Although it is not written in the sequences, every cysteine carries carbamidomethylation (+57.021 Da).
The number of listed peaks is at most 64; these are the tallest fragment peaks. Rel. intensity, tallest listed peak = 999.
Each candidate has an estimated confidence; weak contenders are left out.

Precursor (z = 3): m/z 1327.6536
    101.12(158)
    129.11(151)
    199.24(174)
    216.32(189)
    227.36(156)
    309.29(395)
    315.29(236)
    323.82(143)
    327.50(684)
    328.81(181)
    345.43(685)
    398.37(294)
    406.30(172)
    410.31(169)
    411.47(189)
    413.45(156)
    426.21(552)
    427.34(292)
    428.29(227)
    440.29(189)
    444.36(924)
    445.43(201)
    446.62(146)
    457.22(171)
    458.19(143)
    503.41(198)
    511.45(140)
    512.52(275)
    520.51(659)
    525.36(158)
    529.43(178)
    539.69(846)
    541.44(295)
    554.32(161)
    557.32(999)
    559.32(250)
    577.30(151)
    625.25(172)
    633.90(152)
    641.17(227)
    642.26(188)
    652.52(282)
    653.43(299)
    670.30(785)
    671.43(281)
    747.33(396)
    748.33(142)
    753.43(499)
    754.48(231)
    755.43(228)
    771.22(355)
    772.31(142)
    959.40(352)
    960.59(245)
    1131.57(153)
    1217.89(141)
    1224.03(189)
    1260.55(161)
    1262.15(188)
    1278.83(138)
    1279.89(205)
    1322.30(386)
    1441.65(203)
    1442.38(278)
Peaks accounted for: [(406.30, "y4"), (520.51, "y5 +N"), (747.33, "y7 +NI"), (959.40, "y9 +PD"), (1131.57, "y11 +GD"), (1260.55, "y12 +E"), (1441.65, "y26^2+"), (444.36, "b4"), (557.32, "b5 +L"), (670.30, "b6 +L"), (771.22, "b7 +T"), (129.11, "y1-18"), (426.21, "b4-18"), (753.43, "b7-18"), (445.43, "b4 isotope"), (671.43, "b6 isotope"), (748.33, "y7 isotope"), (754.48, "b7-18 isotope"), (772.31, "b7 isotope"), (960.59, "y9 isotope")]
Peptide: ESQVLLTLTNPVENLTHVTLLECDEGDPDNINSTAK isolated at M+1 50%; ESQVLLTLTNPVEN(deam)LTHVTLLECDEGDPDNINSTAK 25%; ESQVLLTLTN(deam)PVENLTHVTLLECDEGDPDNINSTAK 10%
Observed mass: 3979.939 Da (M+1 peak)

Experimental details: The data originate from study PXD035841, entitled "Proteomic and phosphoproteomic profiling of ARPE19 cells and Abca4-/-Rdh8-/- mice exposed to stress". The study covers Homo sapiens and Mus musculus. The study examines proteomic and phosphoproteomic changes caused by stress and modulated by phosphodiesterase inhibitors, using SILAC-labelled ARPE19 cells and retinas of light-sensitive Abca4/Rdh8 double-knockout mice. Mouse retinas were compared after bright-light stress versus unstressed controls, and after inhibitor versus vehicle treatment. The runs here are label-free retina proteome runs from one apparent group. The sample: genotype: Abca4-/-Rdh8-/- double knockout; material: retina. Proteins were cut into peptides with trypsin. Tandem mass spectra were obtained on Orbitrap Fusion Lumos by means of HCD fragmentation. Fragment m/z values are accurate only to about 0.5.